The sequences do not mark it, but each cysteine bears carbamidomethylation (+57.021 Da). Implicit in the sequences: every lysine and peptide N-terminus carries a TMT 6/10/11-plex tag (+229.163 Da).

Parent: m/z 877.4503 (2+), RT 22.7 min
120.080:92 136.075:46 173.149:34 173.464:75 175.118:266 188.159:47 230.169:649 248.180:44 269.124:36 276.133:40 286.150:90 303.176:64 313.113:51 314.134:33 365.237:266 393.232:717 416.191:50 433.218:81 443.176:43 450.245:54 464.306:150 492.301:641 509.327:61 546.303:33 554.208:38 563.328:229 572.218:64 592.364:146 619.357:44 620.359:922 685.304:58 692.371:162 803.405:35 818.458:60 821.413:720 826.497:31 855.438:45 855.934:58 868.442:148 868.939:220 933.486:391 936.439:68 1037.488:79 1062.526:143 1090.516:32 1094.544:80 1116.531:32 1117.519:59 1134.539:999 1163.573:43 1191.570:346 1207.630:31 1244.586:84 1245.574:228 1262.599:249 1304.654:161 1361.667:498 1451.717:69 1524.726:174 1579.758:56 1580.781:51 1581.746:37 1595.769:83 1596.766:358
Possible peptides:
  YVQPTDEELFQR (near certain)
Modified residues: only the fixed ones
Calculated monoisotopic mass: 1752.8886 Da
Mass error: -1.4 ppm
Share of listed intensity explained: 86%
Backbone bonds with an ion: 11 of 11
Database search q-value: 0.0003
Protein: Cytochrome b mRNA-processing protein 4 (CTHT_0014400, G0S1Q1)
Neutral mass: 1752.886 Da
Peak identities:
| m/z | ion |
|---|---|
| 120.080 | imm. F |
| 136.075 | imm. Y |
| 175.118 | y1 |
| 230.169 | tag ion |
| 276.133 | internal-FQ |
| 286.150 | y2-NH3 |
| 303.176 | y2 |
| 314.134 | internal-PTD |
| 365.237 | a1 |
| 393.232 | b1 |
| 433.218 | y3-NH3 |
| 443.176 | internal-PTDE |
| 450.245 | y3 |
| 464.306 | a2 |
| 492.301 | b2 |
| 546.303 | y4-NH3 |
| 563.328 | y4 |
| 572.218 | internal-PTDEE |
| 592.364 | a3 |
| 620.359 | b3 |
| 685.304 | internal-PTDEEL |
| 692.371 | y5 |
| 803.405 | y6-H2O |
| 818.458 | b5 |
| 821.413 | y6 |
| 868.442 | precursor-H2O++ |
| 868.939 | precursor-NH3++ |
| 933.486 | b6 |
| 936.439 | y7 |
| 1037.488 | y8 |
| 1062.526 | b7 |
| 1116.531 | y9-H2O |
| 1117.519 | y9-NH3 |
| 1134.539 | y9 |
| 1163.573 | a8 |
| 1191.570 | b8 |
| 1244.586 | y10-H2O |
| 1245.574 | y10-NH3 |
| 1262.599 | y10 |
| 1304.654 | b9 |
| 1361.667 | y11 |
| 1451.717 | b10 |

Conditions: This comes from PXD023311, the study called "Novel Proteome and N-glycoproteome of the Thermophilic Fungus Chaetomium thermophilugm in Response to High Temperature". Sample from Thermochaetoides thermophila. Sample details: strain: CGMCC 3.17990; material: mycelium; medium: CCM medium; time: 3 days growth; temperature: 30, 50 and 55 °C mixed in one TMT set; fraction: 7. The protease used was trypsin. Peptides were fragmented with HCD and the spectra were recorded on Q Exactive Plus.